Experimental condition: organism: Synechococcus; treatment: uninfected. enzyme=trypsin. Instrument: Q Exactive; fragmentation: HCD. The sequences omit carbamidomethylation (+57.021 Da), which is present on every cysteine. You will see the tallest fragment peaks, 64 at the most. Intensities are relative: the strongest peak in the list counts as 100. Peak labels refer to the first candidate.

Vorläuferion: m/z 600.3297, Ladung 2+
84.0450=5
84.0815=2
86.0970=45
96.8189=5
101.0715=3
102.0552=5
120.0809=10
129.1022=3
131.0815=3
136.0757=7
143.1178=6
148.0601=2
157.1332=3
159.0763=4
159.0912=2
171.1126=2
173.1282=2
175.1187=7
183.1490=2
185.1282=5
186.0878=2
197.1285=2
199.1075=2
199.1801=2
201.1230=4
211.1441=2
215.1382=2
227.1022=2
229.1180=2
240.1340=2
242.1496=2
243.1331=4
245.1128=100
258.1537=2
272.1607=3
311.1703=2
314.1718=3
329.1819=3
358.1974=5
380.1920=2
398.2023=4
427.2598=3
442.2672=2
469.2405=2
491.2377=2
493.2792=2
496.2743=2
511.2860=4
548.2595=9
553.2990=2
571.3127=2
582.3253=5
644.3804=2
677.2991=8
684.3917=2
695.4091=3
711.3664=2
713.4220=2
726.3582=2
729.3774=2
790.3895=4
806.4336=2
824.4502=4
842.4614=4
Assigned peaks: E-H2O immonium 84.0450 | L/I immonium 86.0970 | E immonium 102.0552 | a2 131.0815 | int(LG-CO) 143.1178 | y1 148.0601 | int(AL-CO) 157.1332 | b2 159.0763 | int(LG) 171.1126 | int(SI-CO) 173.1282 | int(LP-CO) 183.1490 | int(AL) 185.1282 | int(SI) 201.1230 | int(LP) 211.1441 | int(LE-CO) 215.1382 | y2-H2O 227.1022 | int(ALG) 242.1496 | int(LE) 243.1331 | y2 245.1128 | b3 272.1607 | b4-H2O 311.1703 | int(ALE) 314.1718 | b4 329.1819 | y3 358.1974 | b5-H2O 398.2023 | b6-H2O 511.2860 | b7-H2O 582.3253 | b8-H2O 695.4091 | b8 713.4220 | b9-H2O 824.4502 | b9 842.4614
Best candidate: SALGSIALELPE, 99%
Modified residues: none; Chemical formula: C53H90N12O19; Calculated monoisotopic mass: 1198.6445 Da; Share of listed intensity explained: 69%; Bond coverage: 7 of 11; Neutral mass: 1198.645 Da; Stretches of unproven order: S1-A2, S5-L8